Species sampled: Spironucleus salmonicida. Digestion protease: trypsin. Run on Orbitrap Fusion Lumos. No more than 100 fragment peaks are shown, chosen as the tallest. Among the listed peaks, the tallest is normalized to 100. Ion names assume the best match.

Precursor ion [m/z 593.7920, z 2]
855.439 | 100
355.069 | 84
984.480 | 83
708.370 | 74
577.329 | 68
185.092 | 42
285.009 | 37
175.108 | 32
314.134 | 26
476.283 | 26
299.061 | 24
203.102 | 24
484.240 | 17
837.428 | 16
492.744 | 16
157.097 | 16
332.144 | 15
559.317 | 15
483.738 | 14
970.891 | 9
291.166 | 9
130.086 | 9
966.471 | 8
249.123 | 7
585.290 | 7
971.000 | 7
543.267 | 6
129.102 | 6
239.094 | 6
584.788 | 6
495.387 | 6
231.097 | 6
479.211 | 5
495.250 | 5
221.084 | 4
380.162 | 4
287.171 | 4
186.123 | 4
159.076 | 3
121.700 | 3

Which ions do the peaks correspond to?
y3 +GSK 291.166, y5 +GK 476.283, y6 +T 577.329, y7 +M 708.370, y8 +F 855.439, y9 +E 984.480, y9^2+ 492.744, y10^2+ +T 543.267, b2 +TT 203.102, b3 +E 332.144, b4 +F 479.211, y1-H2O 129.102, y1-NH3 130.086, y6-H2O 559.317, y8-H2O 837.428, y9-H2O 966.471, y9-H2O^2+ 483.738, b2-H2O 185.092, b3-H2O 314.134, a2 175.108, p-H2O^2+ 584.788, internal TG 159.076, internal GK 186.123, internal TE 231.097, internal TGK 287.171, internal FMT 380.162, p-H2O^2+ M+1 585.290

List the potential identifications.
TTEFMTGKGSK (confidence 99%)

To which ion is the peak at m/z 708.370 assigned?
The m/z 708.370 peak is y7, meaning the last 7 residues (MTGKGSK), charge 1+.

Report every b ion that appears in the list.
b2, b3 and b4.

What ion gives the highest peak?
The ion observed at m/z 855.439 is y8. It represents the last 8 residues (FMTGKGSK), charge 1+.

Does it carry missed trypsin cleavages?
Cleavage was missed after K8, for a total of 1.